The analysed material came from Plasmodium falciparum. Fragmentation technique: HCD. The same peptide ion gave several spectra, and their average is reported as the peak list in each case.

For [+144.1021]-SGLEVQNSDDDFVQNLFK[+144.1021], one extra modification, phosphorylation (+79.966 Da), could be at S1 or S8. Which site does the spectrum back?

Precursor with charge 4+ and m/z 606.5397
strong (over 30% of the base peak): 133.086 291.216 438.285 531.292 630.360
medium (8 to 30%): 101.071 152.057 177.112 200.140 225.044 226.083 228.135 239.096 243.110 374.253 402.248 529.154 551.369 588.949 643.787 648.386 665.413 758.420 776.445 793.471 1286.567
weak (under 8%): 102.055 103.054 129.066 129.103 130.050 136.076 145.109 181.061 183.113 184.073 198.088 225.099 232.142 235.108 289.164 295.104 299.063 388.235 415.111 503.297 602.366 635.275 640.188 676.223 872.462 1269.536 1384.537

On the basis of b3 at 402.248, b4 at 531.292 and b5 at 630.360, the site that fits is S8, not S1. The peptide is [+144.1021]-SGLEVQNS[+79.9663]DDDFVQNLFK[+144.1021]; the site is S8.

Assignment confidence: 99%
Ions assigned: 438.285 y2; 531.292 b4; 291.216 y1; 630.360 b5; 402.248 b3; 758.420 b6; 665.413 y4; 551.369 y3; 776.445 y5-NH3; 101.071 immonium Q; 374.253 a3; 228.135 int. VQ; 648.386 y4-NH3; 1286.567 b11-H3PO4; 793.471 y5; 243.110 int. QN; 200.140 int. VQ-CO; 503.297 a4; 872.462 b7; 602.366 a5; 145.109 whole tag; 102.055 immonium E; 289.164 b2; 1384.537 b11; 232.142 b1